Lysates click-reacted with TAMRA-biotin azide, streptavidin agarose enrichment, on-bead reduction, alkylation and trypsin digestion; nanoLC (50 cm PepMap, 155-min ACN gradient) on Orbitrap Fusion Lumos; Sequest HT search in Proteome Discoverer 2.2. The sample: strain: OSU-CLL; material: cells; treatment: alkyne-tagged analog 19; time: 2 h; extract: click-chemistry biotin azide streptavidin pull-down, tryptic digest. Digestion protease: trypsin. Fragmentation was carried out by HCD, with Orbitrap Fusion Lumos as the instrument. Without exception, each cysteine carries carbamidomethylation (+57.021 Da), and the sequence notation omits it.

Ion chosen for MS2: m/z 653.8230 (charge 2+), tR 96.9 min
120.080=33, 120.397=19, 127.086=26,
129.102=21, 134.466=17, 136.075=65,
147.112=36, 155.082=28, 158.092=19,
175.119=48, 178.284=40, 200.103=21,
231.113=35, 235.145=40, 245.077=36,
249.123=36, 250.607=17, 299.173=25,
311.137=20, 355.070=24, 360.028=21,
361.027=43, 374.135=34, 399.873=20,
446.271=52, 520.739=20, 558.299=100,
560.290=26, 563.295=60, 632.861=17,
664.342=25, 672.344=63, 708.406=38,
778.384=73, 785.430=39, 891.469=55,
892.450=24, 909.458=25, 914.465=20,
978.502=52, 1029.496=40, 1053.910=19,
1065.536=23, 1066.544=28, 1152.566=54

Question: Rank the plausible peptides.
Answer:
1. GPSSSLNTPGSFR	firm, 99%

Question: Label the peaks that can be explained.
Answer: 120.080: immonium F, 127.086: a2, 155.082: b2, 158.092: y1-NH3, 175.119: y1, 311.137: b4-H2O, 563.295: y5, 664.342: y6, 778.384: y7, 891.469: y8, 978.502: y9, 1065.536: y10, 1066.544: y10 iso1, 1152.566: y11

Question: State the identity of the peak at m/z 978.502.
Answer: That peak, m/z 978.502, is y9: the last 9 residues (SLNTPGSFR), charge 1+.

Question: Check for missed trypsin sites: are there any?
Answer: No.